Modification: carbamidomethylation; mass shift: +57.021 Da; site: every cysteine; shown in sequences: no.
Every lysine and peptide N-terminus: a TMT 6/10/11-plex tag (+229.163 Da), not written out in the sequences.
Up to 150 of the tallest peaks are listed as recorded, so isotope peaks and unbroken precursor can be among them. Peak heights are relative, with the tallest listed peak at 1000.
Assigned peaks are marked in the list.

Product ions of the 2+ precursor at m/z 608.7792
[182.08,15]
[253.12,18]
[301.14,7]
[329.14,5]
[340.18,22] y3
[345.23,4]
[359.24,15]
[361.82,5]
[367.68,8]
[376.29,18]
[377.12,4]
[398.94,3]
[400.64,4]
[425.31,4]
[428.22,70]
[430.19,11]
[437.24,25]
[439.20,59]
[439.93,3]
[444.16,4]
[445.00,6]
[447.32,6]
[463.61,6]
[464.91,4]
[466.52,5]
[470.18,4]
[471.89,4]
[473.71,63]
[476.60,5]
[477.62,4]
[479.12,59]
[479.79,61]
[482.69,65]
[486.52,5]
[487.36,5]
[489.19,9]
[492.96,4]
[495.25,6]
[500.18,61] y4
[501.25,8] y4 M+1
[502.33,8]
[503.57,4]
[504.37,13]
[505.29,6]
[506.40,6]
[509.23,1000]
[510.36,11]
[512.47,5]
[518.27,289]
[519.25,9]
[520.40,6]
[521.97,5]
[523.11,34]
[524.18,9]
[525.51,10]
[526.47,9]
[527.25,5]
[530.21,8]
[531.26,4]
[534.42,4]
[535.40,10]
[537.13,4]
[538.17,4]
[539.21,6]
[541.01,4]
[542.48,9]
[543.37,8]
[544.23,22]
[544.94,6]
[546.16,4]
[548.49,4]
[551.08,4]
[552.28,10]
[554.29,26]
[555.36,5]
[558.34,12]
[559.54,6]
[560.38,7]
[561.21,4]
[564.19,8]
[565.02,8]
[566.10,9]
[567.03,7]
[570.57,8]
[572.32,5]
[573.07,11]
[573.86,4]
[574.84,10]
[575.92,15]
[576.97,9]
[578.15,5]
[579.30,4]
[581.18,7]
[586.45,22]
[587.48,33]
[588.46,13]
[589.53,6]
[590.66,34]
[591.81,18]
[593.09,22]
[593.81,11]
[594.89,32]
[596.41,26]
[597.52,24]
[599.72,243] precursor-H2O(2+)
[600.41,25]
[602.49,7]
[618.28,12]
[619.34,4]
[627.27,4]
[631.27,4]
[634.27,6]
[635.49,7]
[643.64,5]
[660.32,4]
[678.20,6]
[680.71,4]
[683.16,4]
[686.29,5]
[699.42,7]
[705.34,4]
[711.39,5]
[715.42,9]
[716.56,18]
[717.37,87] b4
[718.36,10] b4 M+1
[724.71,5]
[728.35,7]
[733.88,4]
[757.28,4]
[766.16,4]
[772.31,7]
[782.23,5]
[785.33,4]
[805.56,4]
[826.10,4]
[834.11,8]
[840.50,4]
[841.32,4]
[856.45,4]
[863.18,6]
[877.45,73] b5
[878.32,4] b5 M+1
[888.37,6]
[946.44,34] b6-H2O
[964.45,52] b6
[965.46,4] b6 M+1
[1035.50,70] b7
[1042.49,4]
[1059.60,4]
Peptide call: VCEVCSAY (firm)
PTMs: only the fixed ones | Molecular formula: C48[13C]4H82N11[15N]O17S2 | Calculated monoisotopic mass: 1215.5467 Da | Neutral mass: 1215.544 Da | Residues the ladder does not order: V1-V4

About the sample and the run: The sample was prepared from Rattus norvegicus. The sample: strain: Han Wistar (RjHan:WI); time: 12 weeks on diet; diet: CDAA and CSAA animals mixed in one TMT plex. Digested with trypsin. The instrument in this experiment was Orbitrap Fusion Lumos; ions were fragmented by CID. Low-resolution MS/MS; allow 0.5 m/z on fragment masses.